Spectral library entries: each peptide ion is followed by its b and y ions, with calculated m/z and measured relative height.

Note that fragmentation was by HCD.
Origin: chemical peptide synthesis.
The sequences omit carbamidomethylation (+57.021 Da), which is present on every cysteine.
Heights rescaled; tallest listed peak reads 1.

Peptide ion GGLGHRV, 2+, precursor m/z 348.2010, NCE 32
115.050: 0.040 (b(2)); 228.134: 0.020 (b(3));
234.638: 0.150 (y(4)(2+)); 274.187: 0.090 (y(2));
291.180: 0.080 (y(5)(2+)); 319.690: 0.050 (y(6)(2+));
411.246: 0.160 (y(3)); 468.268: 1.000 (y(4));
581.352: 0.100 (y(5)); 638.373: 0.040 (y(6))

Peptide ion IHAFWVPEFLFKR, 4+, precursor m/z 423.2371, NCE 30
175.119: 0.160 (y(1)); 251.150: 0.180 (b(2));
303.214: 0.060 (y(2)); 312.848: 0.220 (y(7)(3+));
322.187: 0.240 (b(3)); 328.171: 0.080 (b(5)(2+));
355.721: 0.070 (y(5)(2+)); 420.242: 0.050 (y(6)(2+));
450.282: 0.190 (y(3)); 468.769: 1.000 (y(7)(2+));
518.303: 0.020 (y(8)(2+)); 526.286: 0.030 (y(12)(3+));
563.366: 0.190 (y(4)); 611.343: 0.090 (y(9)(2+));
655.335: 0.290 (b(5)); 710.435: 0.530 (y(5));
754.404: 0.020 (b(6)); 839.477: 0.320 (y(6))

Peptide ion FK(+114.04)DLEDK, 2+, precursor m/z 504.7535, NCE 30
147.113: 0.330 (y(1)); 262.140: 0.630 (y(2));
374.187: 0.050 (b(5)(2+)); 390.214: 0.130 (b(2));
391.182: 0.160 (y(3)); 431.219: 0.100 (y(6)(2+));
504.266: 0.460 (y(4)); 618.325: 0.080 (b(4));
619.293: 1.000 (y(5)); 747.367: 0.190 (b(5));
861.431: 0.360 (y(6))

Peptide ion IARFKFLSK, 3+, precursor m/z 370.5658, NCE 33
147.113: 0.700 (y(1)); 185.128: 0.050 (b(2));
234.145: 1.000 (y(2)); 311.700: 0.110 (y(5)(2+));
341.230: 0.180 (b(3)); 347.229: 0.320 (y(3));
382.234: 0.190 (b(6)(2+)); 463.285: 0.060 (y(7)(2+));
488.298: 0.030 (b(4)); 494.297: 0.170 (y(4));
498.803: 0.730 (y(8)(2+)); 616.393: 0.310 (b(5));
622.392: 0.250 (y(5)); 763.461: 0.320 (b(6))

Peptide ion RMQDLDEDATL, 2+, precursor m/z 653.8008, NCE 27
132.102: 0.140 (y(1)); 233.150: 0.510 (y(2));
416.207: 0.060 (b(3)); 444.698: 0.060 (b(7)(2+));
502.211: 0.180 (b(8)(2+)); 531.234: 0.120 (b(4));
537.730: 0.090 (b(9)(2+)); 588.253: 0.380 (b(10)(2+));
644.318: 0.250 (b(5)); 759.345: 0.260 (b(6));
888.388: 0.300 (b(7)); 1003.415: 0.590 (b(8));
1074.452: 1.000 (b(9)); 1175.500: 0.180 (b(10))

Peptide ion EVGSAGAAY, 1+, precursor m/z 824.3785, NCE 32
182.081: 0.469 (y(1)); 229.118: 0.594 (b(2));
253.118: 1.000 (y(2)); 286.140: 0.344 (b(3));
324.155: 0.125 (y(3)); 373.172: 0.219 (b(4));
381.177: 0.656 (y(4)); 444.209: 0.219 (b(5));
452.214: 0.562 (y(5)); 501.230: 0.375 (b(6));
572.267: 0.938 (b(7)); 643.305: 0.312 (b(8))

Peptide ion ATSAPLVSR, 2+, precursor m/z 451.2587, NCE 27
173.092: 0.220 (b(2)); 175.119: 0.130 (y(1));
260.124: 0.030 (b(3)); 262.151: 0.040 (y(2));
286.182: 0.400 (y(5)(2+)); 321.700: 0.030 (y(6)(2+));
331.161: 0.060 (b(4)); 361.219: 0.050 (y(3));
415.740: 0.020 (y(8)(2+)); 474.303: 0.070 (y(4));
571.356: 1.000 (y(5)); 642.393: 0.150 (y(6));
727.398: 0.050 (b(8)); 729.425: 0.750 (y(7));
830.473: 0.020 (y(8))

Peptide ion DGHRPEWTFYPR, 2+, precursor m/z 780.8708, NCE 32
175.119: 0.030 (y(1)); 272.172: 0.040 (y(2));
310.115: 0.030 (b(3)); 435.235: 0.010 (y(3));
439.699: 0.010 (b(7)(2+)); 466.216: 0.070 (b(4));
490.223: 0.020 (b(8)(2+)); 563.757: 0.010 (b(9)(2+));
582.303: 0.010 (y(4)); 626.317: 0.030 (y(9)(2+));
683.351: 0.010 (y(5)); 692.311: 0.040 (b(6));
694.847: 0.030 (y(10)(2+)); 723.357: 1.000 (y(11)(2+));
869.430: 0.060 (y(6)); 878.390: 0.010 (b(7));
1095.526: 0.270 (y(8)); 1126.506: 0.030 (b(9));
1289.570: 0.060 (b(10))

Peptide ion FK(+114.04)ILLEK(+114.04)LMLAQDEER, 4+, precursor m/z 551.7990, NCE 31
175.119: 0.130 (y(1)); 274.619: 0.020 (y(4)(2+));
304.162: 0.210 (y(2)); 308.694: 0.020 (b(4)(2+));
338.648: 0.090 (y(5)(2+)); 365.237: 0.020 (b(5)(2+));
374.167: 0.040 (y(6)(2+)); 390.214: 0.180 (b(2));
430.709: 0.020 (y(7)(2+)); 433.204: 0.290 (y(3));
496.229: 0.020 (y(8)(2+)); 503.298: 0.300 (b(3));
548.231: 1.000 (y(4)); 550.827: 0.080 (b(7)(2+));
552.771: 0.020 (y(9)(2+)); 607.369: 0.140 (b(8)(2+));
616.382: 0.520 (b(4)); 672.889: 0.170 (b(9)(2+));
673.840: 0.170 (y(10)(2+)); 676.290: 0.680 (y(5));
729.466: 0.280 (b(5)); 738.362: 0.080 (y(11)(2+));
747.327: 0.490 (y(6)); 764.950: 0.030 (b(11)(2+));
794.904: 0.050 (y(12)(2+)); 858.508: 0.130 (b(6));
860.411: 0.220 (y(7)); 991.451: 0.150 (y(8));
1100.646: 0.040 (b(7)); 1104.535: 0.090 (y(9));
1213.730: 0.020 (b(8))

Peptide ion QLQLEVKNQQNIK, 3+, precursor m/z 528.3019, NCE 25
147.113: 0.083 (y(1)); 242.150: 0.125 (b(2));
436.751: 0.250 (y(7)(2+)); 486.285: 0.583 (y(8)(2+));
502.298: 0.042 (y(4)); 550.807: 0.625 (y(9)(2+));
607.349: 1.000 (y(10)(2+)); 630.357: 0.042 (y(5));
671.378: 0.583 (y(11)(2+)); 727.920: 0.125 (y(12)(2+));
744.400: 0.167 (y(6))